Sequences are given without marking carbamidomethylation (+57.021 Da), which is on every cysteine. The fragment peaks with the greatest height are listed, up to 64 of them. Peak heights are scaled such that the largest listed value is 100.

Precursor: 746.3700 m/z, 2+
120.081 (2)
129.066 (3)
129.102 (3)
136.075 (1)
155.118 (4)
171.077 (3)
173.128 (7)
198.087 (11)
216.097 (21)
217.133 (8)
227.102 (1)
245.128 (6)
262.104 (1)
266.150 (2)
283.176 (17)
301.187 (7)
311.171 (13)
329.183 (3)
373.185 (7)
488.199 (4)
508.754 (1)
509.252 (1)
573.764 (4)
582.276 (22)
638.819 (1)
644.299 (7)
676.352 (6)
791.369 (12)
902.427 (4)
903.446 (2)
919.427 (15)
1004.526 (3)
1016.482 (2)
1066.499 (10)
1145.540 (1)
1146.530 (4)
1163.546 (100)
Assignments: 262.10 y2+ +NE | 488.20 y4+ +PE | 644.30 y5+ +R | 791.37 y6+ +F | 919.43 y7+ +Q | 1066.50 y8+ +F | 1163.55 y9+ +P | 582.28 y9++ | 638.82 y10++ +I | 129.07 b2+ +GA | 216.10 b3+ +S | 329.18 b4+ +I | 1004.53 b9+ | 1145.54 y9-H2O+ | 1146.53 y9-NH3+ | 573.76 y9-NH3++ | 198.09 b3-H2O+ | 311.17 b4-H2O+ | 301.19 a4+ | 217.13 int. PF-CO | 227.10 int. PE | 245.13 int. PF | 373.19 int. PFQ | 676.35 int. PFQFR | 120.08 F immonium
Likeliest peptide: GASIPFQFRPENE
Confidence: 0.90
PTMs: none | Elemental formula: C67H98N18O21 | Theoretical neutral mass: 1490.7154 Da | Precursor mass error: +6.7 ppm | Explained intensity: 85% | From protein: Calcium-binding and coiled-coil domain-containing protein 2 (CALCOCO2, Q13137) | Protein positions: 118-130 | Order not shown by the fragments: G1-A2, P10-E11, N12-E13

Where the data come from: organism=Homo sapiens. Fragmented by HCD.